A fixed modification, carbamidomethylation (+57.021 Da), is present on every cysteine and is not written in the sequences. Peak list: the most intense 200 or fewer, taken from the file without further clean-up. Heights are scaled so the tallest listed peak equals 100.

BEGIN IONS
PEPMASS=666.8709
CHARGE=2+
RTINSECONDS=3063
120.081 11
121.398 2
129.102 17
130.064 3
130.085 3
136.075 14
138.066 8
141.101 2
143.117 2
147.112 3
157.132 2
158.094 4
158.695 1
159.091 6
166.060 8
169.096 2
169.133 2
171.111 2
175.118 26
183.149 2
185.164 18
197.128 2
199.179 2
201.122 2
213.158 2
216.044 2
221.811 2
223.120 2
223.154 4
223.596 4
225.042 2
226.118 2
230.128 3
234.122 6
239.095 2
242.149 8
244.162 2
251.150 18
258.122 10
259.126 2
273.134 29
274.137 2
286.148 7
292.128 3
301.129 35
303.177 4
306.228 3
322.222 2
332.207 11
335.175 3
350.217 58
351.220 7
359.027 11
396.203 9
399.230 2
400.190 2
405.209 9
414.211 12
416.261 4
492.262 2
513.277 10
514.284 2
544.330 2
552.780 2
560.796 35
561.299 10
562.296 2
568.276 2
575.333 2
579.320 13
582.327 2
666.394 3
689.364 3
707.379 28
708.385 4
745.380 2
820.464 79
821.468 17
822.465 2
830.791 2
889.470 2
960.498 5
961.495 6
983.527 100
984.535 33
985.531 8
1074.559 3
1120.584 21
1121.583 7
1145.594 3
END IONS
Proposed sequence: VLHYIQYLQR (secure)
Modified residues: none; Chemical formula: C63H97N17O15; Backbone bonds with an ion: 8 of 9; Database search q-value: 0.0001; Protein: Meiosis initiator protein (Meiosin, A0A5K7RLP0); Protein positions: 61-70; Species: Mus musculus; Observed mass: 1331.727 Da; Order not fixed by the main ion series: V1-L2
Identified fragments: y1 at 175.118, y2 at 303.177, y3 at 416.261, y4 at 579.320, y5 at 707.379, y6 at 820.464, y7 at 983.527, y7^2 at 492.262, y8 at 1120.584, y8^2 at 560.796, b2 at 213.158, b3 at 350.217, b4 at 513.277, y1-NH3 at 158.094, y2-NH3 at 286.148, y3-NH3 at 399.230, b3-H2O at 332.207, a2 at 185.164, a3 at 322.222, int LH-CO at 223.154, int IQ at 242.149, int LH at 251.150, int HY-CO at 273.134, int QY at 292.128, int HY at 301.129, int YIQ at 405.209, int LHY at 414.211, int YIQY at 568.276, Y immonium at 136.075, int HY-CO+i at 274.137, b3+i at 351.220, b4+i at 514.284, y8^2+i at 561.299, y5+i at 708.385, y6+i at 821.468, y6+2i at 822.465, y7+i at 984.535, y7+2i at 985.531, y8+i at 1121.583

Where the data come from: Species sampled: Mus musculus. The peptides result from digestion with trypsin. The instrument in this experiment was Q Exactive HF; ions were fragmented by HCD.